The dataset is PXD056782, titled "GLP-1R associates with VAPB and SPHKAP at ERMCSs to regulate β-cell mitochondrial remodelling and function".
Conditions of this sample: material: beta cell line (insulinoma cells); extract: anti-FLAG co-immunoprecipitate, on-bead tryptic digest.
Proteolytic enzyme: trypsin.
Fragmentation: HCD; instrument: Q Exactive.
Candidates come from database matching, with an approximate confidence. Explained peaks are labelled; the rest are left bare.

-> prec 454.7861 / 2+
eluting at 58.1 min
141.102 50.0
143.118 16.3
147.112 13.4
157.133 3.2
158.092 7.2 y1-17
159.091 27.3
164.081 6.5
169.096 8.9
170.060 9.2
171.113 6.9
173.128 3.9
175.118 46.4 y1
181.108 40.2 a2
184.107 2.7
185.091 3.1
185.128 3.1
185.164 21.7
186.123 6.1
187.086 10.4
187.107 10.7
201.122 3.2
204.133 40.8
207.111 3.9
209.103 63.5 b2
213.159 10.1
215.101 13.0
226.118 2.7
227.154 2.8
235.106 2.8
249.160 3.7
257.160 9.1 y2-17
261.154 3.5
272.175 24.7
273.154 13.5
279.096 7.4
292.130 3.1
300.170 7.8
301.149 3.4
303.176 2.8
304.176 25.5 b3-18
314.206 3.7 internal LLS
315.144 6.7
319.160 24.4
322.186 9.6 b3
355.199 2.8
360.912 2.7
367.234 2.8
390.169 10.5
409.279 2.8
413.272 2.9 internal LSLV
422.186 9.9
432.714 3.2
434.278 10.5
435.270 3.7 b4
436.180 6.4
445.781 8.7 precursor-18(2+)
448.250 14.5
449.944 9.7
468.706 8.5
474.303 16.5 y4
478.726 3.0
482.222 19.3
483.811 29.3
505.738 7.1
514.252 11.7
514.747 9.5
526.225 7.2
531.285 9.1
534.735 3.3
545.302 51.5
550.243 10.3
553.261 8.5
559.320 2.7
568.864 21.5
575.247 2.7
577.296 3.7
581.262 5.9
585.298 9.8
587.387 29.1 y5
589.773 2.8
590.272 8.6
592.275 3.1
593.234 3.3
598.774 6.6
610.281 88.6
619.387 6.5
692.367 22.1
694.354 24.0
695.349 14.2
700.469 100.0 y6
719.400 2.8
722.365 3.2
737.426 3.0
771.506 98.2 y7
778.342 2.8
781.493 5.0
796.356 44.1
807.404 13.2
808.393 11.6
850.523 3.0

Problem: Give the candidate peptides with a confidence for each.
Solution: HALLSLVR [very strong]

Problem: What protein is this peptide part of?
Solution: E3 ubiquitin-protein ligase UBR4 (Ubr4, Q2TL32), residues 1287 to 1294 (shared; other genes: 1).

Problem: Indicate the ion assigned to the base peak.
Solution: The peak at m/z 700.469 comes from y6, that is, the last 6 residues (LLSLVR), charge 1+.

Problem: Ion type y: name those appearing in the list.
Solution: y1, y4, y5, y6 and y7.

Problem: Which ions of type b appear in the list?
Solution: b2, b3 and b4.